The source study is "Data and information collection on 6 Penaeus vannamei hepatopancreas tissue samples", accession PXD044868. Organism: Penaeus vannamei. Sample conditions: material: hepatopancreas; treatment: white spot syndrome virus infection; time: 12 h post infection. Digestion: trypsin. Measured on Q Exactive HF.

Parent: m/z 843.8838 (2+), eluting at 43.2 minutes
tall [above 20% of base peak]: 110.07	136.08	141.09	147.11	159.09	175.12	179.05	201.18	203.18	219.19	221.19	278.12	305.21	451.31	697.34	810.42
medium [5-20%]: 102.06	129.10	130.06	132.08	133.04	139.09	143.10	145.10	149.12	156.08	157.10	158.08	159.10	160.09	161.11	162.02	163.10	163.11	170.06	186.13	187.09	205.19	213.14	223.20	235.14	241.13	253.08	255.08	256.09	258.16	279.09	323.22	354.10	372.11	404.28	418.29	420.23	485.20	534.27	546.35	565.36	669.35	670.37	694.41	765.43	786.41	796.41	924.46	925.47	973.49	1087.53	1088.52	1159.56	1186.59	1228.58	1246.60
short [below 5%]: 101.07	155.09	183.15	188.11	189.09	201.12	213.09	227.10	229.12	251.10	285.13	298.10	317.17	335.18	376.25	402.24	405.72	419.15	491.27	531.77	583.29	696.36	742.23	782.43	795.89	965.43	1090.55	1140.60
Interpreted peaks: y1 at 179.05, y2 at 278.12, b1 at 420.23, b2 at 534.27, b3 at 697.34, b4 at 810.42, b5 at 973.49, b6 at 1088.52, b7 at 1159.56, b8 at 1246.60, b8-H2O at 1228.58, a3 at 669.35, a4 at 782.43, immonium C(cam) at 133.04, immonium Y at 136.08
Proposed peptides:
  [iTRAQ8plex]-DNYIYDASYVC[Carbamidomethyl] (confident, 99%)
Elemental formula: C68[13C]7H107N16[15N]O25S
Bond coverage: 10 of 10
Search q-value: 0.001
From protein: Uncharacterized protein (C7M84_024342, A0A3R7QXX3)
Residues: 122-132
Termini: one end was not made by the enzyme